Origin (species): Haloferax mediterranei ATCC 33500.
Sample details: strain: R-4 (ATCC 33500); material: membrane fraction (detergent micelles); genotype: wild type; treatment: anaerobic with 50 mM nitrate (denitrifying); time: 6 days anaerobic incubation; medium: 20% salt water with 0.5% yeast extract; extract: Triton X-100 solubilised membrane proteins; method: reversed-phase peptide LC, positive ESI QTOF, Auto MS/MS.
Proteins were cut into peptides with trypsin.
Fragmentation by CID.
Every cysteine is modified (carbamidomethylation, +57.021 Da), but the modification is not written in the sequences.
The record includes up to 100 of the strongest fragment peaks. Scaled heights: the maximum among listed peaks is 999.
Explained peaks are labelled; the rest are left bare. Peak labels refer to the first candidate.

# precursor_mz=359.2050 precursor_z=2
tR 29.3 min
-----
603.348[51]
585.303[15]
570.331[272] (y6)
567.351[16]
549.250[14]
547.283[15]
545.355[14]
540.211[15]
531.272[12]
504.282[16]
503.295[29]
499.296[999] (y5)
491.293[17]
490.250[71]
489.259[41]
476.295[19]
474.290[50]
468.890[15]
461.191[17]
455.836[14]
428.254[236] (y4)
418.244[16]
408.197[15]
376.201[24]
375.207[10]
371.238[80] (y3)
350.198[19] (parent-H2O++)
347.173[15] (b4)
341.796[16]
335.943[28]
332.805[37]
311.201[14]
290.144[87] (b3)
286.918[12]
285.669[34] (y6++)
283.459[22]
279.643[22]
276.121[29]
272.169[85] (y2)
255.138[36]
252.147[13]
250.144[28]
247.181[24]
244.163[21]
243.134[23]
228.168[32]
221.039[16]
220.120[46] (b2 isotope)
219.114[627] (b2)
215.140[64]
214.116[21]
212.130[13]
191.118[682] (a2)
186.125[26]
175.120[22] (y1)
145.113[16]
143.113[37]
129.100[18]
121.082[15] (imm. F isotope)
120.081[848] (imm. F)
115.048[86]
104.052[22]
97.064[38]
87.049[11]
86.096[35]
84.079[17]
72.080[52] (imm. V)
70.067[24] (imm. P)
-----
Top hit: FAAGVPR
Confidence in the match: 99%
Other possibilities: n/a
Mods: none
Formula: C33H52N10O8
Theoretical neutral mass: 716.3970 Da
Mass error: -2.1 ppm
Explained intensity: 76%
Bonds covered: 6 of 6
Protein's organism: Haloferax mediterranei